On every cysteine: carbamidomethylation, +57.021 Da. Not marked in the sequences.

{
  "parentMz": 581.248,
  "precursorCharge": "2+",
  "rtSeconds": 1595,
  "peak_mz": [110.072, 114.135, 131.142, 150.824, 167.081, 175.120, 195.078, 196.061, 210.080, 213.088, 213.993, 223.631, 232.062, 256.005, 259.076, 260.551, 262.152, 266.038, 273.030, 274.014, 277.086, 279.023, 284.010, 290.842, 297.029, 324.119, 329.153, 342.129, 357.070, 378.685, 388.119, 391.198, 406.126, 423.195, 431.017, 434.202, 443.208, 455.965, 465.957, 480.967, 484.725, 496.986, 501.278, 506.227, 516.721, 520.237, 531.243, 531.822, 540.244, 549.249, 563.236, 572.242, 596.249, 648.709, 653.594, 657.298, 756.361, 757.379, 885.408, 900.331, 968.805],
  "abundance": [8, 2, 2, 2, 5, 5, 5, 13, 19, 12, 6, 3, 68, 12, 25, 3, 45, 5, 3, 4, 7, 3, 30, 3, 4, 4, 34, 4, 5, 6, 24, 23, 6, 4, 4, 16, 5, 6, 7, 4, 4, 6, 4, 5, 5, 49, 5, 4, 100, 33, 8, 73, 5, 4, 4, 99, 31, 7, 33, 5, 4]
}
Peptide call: EM(+15.99)EVHEESR
Est. probability: 99%
PTMs: oxidation on M2
Elemental formula: C45H72N14O20S
Protein: Phosphatase and actin regulator 2 (PHACTR2, O75167)
Position in protein: 618-626
Species: Homo sapiens
Precursor neutral mass: 1160.481 Da
Matched peaks: 110.072 -> imm H; 175.120 -> y_1; 213.088 -> b_2-CH4SO; 259.076 -> b_2-H2O; 262.152 -> y_2; 277.086 -> b_2; 329.153 -> y_5^2+; 342.129 -> b_3-CH4SO; 378.685 -> y_6^2+; 388.119 -> b_3-H2O; 391.198 -> y_3; 406.126 -> b_3; 434.202 -> y_7-H2O^2+; 443.208 -> y_7^2+; 484.725 -> y_8-CH4SO^2+; 516.721 -> y_8^2+; 520.237 -> y_4; 549.249 -> precursor-CH4SO^2+; 572.242 -> precursor-H2O^2+; 657.298 -> y_5; 756.361 -> y_6; 885.408 -> y_7; 900.331 -> b_7

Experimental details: Sampled organism(s): Homo sapiens. Precursors were fragmented using HCD.